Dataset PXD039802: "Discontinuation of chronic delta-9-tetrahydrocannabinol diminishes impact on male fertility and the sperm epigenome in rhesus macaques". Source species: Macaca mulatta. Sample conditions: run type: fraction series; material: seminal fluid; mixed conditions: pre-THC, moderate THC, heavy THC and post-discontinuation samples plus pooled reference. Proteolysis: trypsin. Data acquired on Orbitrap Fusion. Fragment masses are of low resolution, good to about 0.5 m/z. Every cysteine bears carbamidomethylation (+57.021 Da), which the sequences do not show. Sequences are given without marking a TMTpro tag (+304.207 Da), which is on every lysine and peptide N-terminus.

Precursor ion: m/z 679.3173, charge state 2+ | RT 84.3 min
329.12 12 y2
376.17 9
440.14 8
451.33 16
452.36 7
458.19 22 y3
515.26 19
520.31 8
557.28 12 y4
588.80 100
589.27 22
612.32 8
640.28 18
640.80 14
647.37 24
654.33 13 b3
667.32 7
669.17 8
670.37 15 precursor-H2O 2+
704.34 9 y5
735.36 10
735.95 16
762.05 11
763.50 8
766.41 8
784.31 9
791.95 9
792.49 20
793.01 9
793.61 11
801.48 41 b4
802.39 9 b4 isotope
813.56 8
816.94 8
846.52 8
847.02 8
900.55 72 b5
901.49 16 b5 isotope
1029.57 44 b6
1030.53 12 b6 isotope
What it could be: {"GEYFVEM[Oxidation]Y": "99%"}
Formula: C57[13C]7H89N9[15N]2O19S
Theoretical neutral mass: 1356.6232 Da
Precursor error: -2.4 ppm
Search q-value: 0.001
Measured neutral mass: 1356.620 Da
Cleavage: one end was not made by the enzyme
Order taken from the database: G1-Y3, M7-Y8